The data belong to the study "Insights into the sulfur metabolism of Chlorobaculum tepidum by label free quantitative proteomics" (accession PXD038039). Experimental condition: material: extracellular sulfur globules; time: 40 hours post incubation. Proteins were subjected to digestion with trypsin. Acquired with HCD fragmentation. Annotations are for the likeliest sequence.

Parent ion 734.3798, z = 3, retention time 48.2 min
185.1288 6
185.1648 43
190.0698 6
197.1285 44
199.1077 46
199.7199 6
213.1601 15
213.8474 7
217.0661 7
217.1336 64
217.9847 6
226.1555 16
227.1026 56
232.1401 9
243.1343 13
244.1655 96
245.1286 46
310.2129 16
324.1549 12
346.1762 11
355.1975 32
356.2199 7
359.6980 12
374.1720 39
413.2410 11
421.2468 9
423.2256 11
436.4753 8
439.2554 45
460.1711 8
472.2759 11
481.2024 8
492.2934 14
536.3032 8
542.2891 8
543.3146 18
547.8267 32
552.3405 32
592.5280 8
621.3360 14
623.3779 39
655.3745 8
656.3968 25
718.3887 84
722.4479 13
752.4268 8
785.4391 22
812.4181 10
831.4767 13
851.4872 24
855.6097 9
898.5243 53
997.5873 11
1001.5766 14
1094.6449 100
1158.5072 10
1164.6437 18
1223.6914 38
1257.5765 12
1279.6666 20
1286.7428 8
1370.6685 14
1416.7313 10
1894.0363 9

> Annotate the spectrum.
a2 185.1648, b2 213.1601, y2 232.1401, y6++ 359.6980, PEF internal 374.1720, TQDD internal 460.1711, DDLH internal 481.2024, y4 492.2934, y5 621.3360, y6 718.3887, y7 831.4767, y9 1001.5766, y10 1164.6437, b11 1257.5765, y11 1279.6666, b12 1370.6685, y12 1416.7313

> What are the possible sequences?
{"LVTQDDLHDYGLIPEFIGR": 0.99}

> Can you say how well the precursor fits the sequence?
Referenced to the computed m/z of 734.3794, the error is +0.5 ppm.